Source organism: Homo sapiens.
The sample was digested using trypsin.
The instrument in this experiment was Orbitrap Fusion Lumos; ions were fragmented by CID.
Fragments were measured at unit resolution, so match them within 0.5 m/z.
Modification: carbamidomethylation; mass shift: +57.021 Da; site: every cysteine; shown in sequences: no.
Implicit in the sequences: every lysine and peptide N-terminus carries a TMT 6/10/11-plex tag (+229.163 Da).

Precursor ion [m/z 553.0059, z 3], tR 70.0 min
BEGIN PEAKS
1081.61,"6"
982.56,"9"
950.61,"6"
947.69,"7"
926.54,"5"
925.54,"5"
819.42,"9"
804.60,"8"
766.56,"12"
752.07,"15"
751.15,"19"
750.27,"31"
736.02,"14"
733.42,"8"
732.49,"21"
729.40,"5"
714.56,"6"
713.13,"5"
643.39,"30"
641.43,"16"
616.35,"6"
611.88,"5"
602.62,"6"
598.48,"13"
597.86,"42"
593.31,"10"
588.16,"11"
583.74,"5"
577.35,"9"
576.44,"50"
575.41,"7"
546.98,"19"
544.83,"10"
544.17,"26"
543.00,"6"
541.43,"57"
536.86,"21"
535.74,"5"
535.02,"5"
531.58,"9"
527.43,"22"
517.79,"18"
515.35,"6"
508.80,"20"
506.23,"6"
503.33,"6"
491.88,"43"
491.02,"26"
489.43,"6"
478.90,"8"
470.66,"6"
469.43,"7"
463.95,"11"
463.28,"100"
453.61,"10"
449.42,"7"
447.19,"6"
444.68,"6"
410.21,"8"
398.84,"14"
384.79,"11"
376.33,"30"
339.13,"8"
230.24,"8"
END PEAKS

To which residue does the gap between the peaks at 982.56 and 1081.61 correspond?
Difference 99.05, in line with valine (V) (residue mass 99.07).

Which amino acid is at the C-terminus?
Lysine, written K.

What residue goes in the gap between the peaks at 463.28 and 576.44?
For a gap of 113.16, the match is leucine or isoleucine (L/I), with residue mass 113.08.

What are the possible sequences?
REPALEGVLSK, 99%

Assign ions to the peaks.
376.33	y(1)
463.28	y(2)
576.44	y(3)
732.49	y(5)
515.35	b(2)
398.84	b(5) 2+
925.54	b(6)
982.56	b(7)
491.88	b(7) 2+
1081.61	b(8)
541.43	b(8) 2+
597.86	b(9) 2+
641.43	b(10) 2+
546.98	precursor-H2O 3+
577.35	y(3) iso1
733.42	y(5) iso1